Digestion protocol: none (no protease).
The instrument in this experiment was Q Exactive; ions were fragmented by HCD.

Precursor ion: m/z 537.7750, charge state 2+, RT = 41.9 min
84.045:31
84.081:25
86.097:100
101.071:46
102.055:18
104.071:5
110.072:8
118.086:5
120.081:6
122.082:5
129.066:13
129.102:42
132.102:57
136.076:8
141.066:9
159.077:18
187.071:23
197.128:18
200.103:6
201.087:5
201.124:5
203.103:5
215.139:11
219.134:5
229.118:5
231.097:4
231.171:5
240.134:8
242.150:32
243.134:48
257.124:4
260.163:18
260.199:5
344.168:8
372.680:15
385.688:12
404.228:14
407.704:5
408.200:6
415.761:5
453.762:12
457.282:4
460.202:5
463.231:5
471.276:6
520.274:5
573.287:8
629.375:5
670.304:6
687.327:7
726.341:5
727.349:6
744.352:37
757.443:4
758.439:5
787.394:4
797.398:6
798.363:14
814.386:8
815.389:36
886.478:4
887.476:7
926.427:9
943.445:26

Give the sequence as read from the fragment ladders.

Since the precursor at m/z 537.7750 has charge 2+, its neutral mass is 1073.535 Da.

Reading the b ions from the N-terminus, with a proton (1.007) as the start:
b? 460.202: +459.195 = a gap, left open
b? 573.287: +113.085 = L/I
b? 687.327: +114.040 = N
b? 744.352: +57.025 = G
b? 815.389: +71.037 = A
b? 943.445: +128.056 = Q
From the final b ion to the full peptide (MH+, water subtracted): 113.09 = L/I

That gives [gap 459.195]LNGAQL; these steps do not settle the rest. L = Leu or Ile.

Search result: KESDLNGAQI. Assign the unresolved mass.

459.195: KESD, 459.197 by calculation
The whole peptide comes to 1073.535 Da, against 1073.535 measured.

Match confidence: 99%
Matched peaks:
m/z 84.05: imm E-H2O
m/z 84.08: imm K-NH3
m/z 86.10: imm L/I
m/z 101.07: imm Q
m/z 102.06: imm E
m/z 129.07: internal GA
m/z 132.10: y1
m/z 200.10: internal AQ
m/z 201.12: internal DL-CO
m/z 229.12: internal DL
m/z 240.13: b2-H2O
m/z 242.15: y2-H2O
m/z 243.13: y2-NH3
m/z 257.12: internal GAQ
m/z 260.16: y2
m/z 344.17: b6^2
m/z 372.68: b7^2
m/z 408.20: b8^2
m/z 460.20: b4
m/z 573.29: b5
m/z 670.30: b6-NH3
m/z 687.33: b6
m/z 726.34: b7-H2O
m/z 744.35: b7
m/z 787.39: a8
m/z 798.36: b8-NH3
m/z 815.39: b8
m/z 926.43: b9-NH3
m/z 943.45: b9